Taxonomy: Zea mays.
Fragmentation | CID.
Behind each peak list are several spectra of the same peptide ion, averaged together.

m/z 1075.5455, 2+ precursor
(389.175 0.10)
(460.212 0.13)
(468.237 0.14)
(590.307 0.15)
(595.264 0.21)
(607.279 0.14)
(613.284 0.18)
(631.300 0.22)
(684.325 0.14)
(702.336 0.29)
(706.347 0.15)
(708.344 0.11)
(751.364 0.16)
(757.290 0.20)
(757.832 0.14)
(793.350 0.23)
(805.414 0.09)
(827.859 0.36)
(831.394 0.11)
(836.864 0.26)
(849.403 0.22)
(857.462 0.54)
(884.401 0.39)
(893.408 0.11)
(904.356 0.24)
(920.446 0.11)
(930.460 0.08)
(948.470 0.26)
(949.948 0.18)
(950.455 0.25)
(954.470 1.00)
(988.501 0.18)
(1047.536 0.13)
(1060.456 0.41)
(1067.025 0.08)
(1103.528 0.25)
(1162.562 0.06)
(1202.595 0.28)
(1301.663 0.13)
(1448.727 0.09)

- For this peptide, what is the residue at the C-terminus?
  Lysine [K].

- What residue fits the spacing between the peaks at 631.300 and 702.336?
  The residue mass of alanine (A) is 71.037, which matches the gap of 71.036.

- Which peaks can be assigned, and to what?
  - y6, 590.307
- y9, 857.462
- y10, 988.501
- y11, 1103.528
- y12, 1202.595
- y13, 1301.663
- y14, 1448.727
- y19^2+, 954.470
- b5, 468.237
- b6, 631.300
- b7, 702.336
- b8, 849.403
- b9, 948.470
- b10, 1047.536
- b11, 1162.562
- b6-18, 613.284
- b7-18, 684.325
- b8-18, 831.394
- b9-18, 930.460
- p-17^2+, 1067.025
- int PGAY, 389.175
- int PGAYA, 460.212
- int PGAYAF, 607.279

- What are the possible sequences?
  ELPGAYAFVVDMPGLGTGDIK
P(correct): 99%